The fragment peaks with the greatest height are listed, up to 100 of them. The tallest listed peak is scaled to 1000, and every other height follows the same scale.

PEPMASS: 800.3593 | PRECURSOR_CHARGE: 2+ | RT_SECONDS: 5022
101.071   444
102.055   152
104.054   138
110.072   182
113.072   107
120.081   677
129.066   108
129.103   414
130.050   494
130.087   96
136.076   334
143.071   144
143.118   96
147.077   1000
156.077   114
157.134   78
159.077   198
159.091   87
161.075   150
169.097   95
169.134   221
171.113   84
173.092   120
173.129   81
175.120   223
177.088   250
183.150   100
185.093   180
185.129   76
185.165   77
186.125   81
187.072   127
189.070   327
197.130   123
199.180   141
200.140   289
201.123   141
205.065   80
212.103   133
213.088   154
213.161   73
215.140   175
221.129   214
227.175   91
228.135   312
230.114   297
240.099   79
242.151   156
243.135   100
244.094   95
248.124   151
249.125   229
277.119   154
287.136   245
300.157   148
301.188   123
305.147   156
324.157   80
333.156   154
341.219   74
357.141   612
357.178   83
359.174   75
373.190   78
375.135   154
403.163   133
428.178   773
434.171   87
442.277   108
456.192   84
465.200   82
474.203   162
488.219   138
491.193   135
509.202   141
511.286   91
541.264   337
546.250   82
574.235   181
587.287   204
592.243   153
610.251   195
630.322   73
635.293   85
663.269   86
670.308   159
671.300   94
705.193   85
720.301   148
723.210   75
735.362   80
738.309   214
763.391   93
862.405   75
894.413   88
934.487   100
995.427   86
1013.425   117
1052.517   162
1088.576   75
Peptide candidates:
* GMVDALFQGATGM[Oxidation]GTQ [0.99]
Modified residues: oxidation on M13; Bonds covered: 10 of 15; Measured neutral mass: 1598.704 Da; Stretches of unproven order: G1-M2, V3-D4, F7-Q8, G9-A10, G12-M13
Peaks accounted for: 147.077: y1, 248.124: y2, 305.147: y3, 509.202: y5, 610.251: y6, 738.309: y8, 1013.425: y10, 189.070: b2, 403.163: b4, 474.203: b5, 587.287: b6, 862.405: b8, 129.066: y1-H2O, 130.050: y1-NH3, 230.114: y2-H2O, 287.136: y3-H2O, 434.171: y4-H2O, 491.193: y5-H2O, 546.250: y6-CH4SO, 592.243: y6-H2O, 663.269: y7-H2O, 720.301: y8-H2O, 995.427: y10-H2O, 456.192: b5-H2O, 161.075: a2, 300.157: internal-DAL, 333.156: internal-FQG, 101.071: Imm-Q, 104.054: Imm-M, 120.081: Imm-F

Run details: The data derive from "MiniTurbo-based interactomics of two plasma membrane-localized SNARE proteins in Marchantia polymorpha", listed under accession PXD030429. The material is from Marchantia polymorpha. Digest: trypsin. Run on Q Exactive, fragmented with HCD.